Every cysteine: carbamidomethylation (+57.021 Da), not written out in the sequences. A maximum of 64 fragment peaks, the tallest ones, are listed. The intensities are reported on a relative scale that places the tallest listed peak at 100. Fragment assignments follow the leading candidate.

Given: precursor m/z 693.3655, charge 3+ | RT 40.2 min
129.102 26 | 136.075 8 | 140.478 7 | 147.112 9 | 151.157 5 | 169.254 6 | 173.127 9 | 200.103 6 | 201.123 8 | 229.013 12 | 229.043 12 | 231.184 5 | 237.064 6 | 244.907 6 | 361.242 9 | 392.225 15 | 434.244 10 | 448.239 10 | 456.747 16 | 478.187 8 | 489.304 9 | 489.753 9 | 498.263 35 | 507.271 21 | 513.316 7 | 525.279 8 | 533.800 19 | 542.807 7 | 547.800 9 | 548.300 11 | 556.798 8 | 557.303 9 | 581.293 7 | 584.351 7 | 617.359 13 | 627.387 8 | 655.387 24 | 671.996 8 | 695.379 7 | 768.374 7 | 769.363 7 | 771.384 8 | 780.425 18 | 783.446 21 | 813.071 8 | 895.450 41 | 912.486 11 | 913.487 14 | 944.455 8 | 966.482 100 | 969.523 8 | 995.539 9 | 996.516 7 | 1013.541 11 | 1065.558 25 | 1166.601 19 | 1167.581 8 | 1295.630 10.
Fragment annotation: 147.112 is y1 +K | 361.242 is y3 +TI | 489.304 is y4 +Q | 617.359 is y5 +Q | 780.425 is y6 +Y | 895.450 is y7 +D | 966.482 is y8 +A | 1065.558 is y9 +V | 1166.601 is y10 +T | 1295.630 is y11 +E | 513.316 is b4 | 584.351 is b5 +A | 655.387 is b6 +A | 783.446 is b7 +Q | 392.225 is b7^2 | 912.486 is b8 +E | 456.747 is b8^2 | 1013.541 is b9 +T | 507.271 is b9^2 | 556.798 is b10^2 +V | 129.102 is y1-H2O | 448.239 is b8-NH3^2 | 996.516 is b9-NH3 | 498.263 is b9-H2O^2 | 547.800 is b10-H2O^2 | 548.300 is b10-NH3^2 | 627.387 is a6 | 173.127 is internal TV-CO | 200.103 is internal AQ | 201.123 is internal TV | 136.075 is imm. Y | 557.303 is b10^2 13C
Interpretation: KRVEAAQETVADYQQTIK
P(correct): 99%
Also possible: nothing close
PTMs: none | Chemical formula: C89H148N26O31 | Monoisotopic mass: 2077.0804 Da | Share of listed intensity explained: 71% | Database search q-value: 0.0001 | Protein: Dynactin subunit 1 (DCTN1, Q14203) | Species: Homo sapiens

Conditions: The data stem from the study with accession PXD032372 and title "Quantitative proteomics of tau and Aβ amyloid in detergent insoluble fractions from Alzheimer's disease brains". Source species: Homo sapiens. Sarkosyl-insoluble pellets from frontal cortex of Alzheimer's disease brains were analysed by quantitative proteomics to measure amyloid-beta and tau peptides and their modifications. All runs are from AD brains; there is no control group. Experimental condition: material: frontal cortex; clinical group: Alzheimer's disease. The peptides result from digestion with Lys-N. Fragment spectra were generated by HCD and measured on Orbitrap Eclipse.